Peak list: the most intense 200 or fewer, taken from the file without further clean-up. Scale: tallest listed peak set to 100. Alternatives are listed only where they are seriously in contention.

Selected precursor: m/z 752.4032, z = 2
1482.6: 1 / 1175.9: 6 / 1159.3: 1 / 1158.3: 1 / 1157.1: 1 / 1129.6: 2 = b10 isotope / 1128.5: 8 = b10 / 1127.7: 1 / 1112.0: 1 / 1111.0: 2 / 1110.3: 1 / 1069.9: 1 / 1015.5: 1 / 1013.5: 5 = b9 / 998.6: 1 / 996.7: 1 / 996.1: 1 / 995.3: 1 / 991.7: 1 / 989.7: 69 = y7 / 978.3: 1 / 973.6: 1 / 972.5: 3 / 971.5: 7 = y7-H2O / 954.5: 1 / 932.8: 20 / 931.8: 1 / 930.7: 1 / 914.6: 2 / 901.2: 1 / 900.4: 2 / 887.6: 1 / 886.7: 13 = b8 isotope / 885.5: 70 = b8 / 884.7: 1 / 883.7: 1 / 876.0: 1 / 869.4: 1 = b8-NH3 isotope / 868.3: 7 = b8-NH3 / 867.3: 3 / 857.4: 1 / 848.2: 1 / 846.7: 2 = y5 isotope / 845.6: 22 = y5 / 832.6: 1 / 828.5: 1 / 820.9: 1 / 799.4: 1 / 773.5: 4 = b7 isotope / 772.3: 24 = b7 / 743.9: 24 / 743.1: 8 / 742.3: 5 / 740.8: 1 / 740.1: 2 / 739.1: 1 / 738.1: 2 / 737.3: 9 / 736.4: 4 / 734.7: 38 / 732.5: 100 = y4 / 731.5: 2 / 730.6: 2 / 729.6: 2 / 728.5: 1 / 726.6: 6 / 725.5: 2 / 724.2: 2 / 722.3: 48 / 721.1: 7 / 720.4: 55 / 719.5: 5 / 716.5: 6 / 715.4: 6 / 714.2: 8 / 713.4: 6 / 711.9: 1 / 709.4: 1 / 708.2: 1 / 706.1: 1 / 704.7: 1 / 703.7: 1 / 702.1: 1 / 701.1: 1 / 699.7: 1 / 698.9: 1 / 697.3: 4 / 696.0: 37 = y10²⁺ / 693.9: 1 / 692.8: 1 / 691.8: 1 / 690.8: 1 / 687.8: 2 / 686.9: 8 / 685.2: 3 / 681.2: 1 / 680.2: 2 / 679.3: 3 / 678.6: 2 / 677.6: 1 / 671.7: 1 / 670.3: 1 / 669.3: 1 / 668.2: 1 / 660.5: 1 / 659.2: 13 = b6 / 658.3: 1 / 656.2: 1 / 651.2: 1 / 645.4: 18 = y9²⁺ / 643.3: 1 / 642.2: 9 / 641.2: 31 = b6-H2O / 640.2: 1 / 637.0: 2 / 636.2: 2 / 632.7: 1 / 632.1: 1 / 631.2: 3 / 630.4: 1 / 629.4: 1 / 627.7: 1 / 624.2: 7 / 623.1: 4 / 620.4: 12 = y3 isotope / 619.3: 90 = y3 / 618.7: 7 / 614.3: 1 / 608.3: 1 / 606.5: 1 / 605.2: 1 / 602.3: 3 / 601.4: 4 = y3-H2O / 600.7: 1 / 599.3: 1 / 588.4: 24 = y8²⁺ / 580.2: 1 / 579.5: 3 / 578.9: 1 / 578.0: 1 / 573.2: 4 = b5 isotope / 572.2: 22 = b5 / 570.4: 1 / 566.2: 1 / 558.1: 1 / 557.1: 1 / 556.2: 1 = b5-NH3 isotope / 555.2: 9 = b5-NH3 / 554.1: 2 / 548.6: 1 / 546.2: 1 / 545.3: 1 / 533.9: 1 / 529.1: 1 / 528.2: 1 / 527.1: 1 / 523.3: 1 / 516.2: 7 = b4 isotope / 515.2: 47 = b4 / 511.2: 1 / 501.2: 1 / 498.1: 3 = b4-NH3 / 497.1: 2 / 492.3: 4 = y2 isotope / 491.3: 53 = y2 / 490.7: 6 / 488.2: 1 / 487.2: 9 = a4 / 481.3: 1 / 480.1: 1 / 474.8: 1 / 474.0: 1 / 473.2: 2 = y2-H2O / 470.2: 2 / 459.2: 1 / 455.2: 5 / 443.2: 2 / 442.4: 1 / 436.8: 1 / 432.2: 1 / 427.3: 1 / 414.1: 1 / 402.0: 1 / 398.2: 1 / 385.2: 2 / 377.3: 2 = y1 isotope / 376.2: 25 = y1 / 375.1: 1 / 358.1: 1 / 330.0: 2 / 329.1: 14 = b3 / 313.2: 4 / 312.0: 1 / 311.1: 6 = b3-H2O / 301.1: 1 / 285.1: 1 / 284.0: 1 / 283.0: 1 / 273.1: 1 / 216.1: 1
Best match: (+42.01)-ATNWGSLLQDK(+229.16), 0.99
Modified residues: acetylation on the N-terminus and a TMT 6/10/11-plex tag on K11
Calculated mass: 1502.7932 Da
Precursor mass error: -0.9 ppm
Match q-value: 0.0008
From protein: Glutathione synthetase (GSS, P48637)
Position in protein: 2-12
Observed mass: 1502.792 Da
Stretches of unproven order: none

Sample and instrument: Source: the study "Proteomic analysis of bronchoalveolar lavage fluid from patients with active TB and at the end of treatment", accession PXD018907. This sample is of Homo sapiens origin. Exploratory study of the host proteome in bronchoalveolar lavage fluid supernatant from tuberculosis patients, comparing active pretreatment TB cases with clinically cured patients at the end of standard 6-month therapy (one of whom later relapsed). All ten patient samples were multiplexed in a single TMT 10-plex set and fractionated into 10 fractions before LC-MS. The sample: material: bronchoalveolar lavage fluid supernatant; mixed groups: active TB pretreatment and end of treatment in one TMT set; extract: albumin and IgG depleted, C18 StageTip fractionated peptides; fraction: fraction 4. The protease used was trypsin. Acquisition: CID on Orbitrap Fusion Lumos. The fragment scans are low resolution (about ±0.5 m/z).